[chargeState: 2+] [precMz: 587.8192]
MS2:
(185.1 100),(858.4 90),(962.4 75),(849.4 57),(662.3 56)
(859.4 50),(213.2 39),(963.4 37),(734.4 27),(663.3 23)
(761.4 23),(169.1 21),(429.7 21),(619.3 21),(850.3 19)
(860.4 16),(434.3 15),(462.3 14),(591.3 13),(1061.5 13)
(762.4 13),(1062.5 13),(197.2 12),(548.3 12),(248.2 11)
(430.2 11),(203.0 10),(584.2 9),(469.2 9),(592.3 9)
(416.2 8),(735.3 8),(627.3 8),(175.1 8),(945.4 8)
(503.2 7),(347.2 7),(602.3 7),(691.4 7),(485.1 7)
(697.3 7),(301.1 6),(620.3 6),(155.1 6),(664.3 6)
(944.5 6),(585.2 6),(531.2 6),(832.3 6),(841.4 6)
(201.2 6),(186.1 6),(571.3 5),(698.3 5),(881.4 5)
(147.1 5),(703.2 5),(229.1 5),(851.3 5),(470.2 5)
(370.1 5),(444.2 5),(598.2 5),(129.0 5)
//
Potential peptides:
1. IVIDDANSVTK, probability 99%
Chemical formula: C50H87N13O19
Precursor mass error: -0.2 ppm
Bond coverage: 10 of 10
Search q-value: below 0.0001
Species: Trichodesmium erythraeum
Measured neutral mass: 1173.624 Da
Residues whose order the peaks leave open: none
What each peak is:
129.0: y_1-H2O
147.1: y_1
185.1: a_2
213.2: b_2
248.2: y_2
347.2: y_3
416.2: y_4-H2O or y_8-H2O²⁺
434.3: y_4
548.3: y_5
602.3: y_6-NH3
619.3: y_6
620.3: y_6 13C
627.3: b_6
734.4: y_7
735.3: y_7 13C
832.3: y_8-NH3
849.4: y_8
850.3: y_8 13C
944.5: y_9-H2O
945.4: y_9-NH3
962.4: y_9
963.4: y_9 13C
1061.5: y_10

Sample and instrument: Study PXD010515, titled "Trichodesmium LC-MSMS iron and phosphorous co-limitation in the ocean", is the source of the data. The origin of the sample is Trichodesmium erythraeum IMS101. Recorded for this sample: strain: IMS101. Proteolysis was carried out with trypsin. Instrument used: Orbitrap Fusion. Fragment m/z values are accurate only to about 0.5.